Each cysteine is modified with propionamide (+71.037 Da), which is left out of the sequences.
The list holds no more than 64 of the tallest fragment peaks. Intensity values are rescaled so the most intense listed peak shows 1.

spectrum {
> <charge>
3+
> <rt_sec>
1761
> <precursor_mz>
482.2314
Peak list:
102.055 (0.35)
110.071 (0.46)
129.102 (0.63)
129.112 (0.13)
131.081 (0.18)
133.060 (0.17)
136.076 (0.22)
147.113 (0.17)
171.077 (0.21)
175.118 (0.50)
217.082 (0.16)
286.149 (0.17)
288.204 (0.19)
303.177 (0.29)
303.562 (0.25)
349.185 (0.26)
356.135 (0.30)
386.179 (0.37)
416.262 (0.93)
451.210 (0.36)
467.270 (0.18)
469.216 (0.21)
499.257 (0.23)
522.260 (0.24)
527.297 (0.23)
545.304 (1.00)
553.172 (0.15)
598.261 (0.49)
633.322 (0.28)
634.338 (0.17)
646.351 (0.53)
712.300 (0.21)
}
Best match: HW[Dioxidation]LENSTEIQR
Chance of being right: 90%
Competing matches: none
Modifications: dioxidation on W2
Chemical formula: C61H93N19O22
Theoretical neutral mass: 1443.6743 Da
Explained intensity: 60%
Bonds covered: 9 of 10
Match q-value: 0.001
Source protein: Aspartoacylase (ASPA, P46446)
Position in protein: 33-43
Residues whose order the peaks leave open: H1-W2
What each peak is: 102.055 imm E | 110.071 imm H | 129.112 imm R | 175.118 y1 | 286.149 y2-NH3 | 303.177 y2 | 356.135 b2 | 416.262 y3 | 451.210 b3-H2O | 469.216 b3 | 527.297 y4-H2O | 545.304 y4 | 598.261 b4 | 646.351 y5 | 712.300 b5

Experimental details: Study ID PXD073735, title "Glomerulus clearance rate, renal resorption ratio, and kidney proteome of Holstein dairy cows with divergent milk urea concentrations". Biological source: Bos taurus. Sample conditions: strain: German Holstein; material: kidney cortex and medulla; medium: total mixed ration, 15% crude protein. Protein cleavage by trypsin. MS/MS acquired on Q Exactive HF.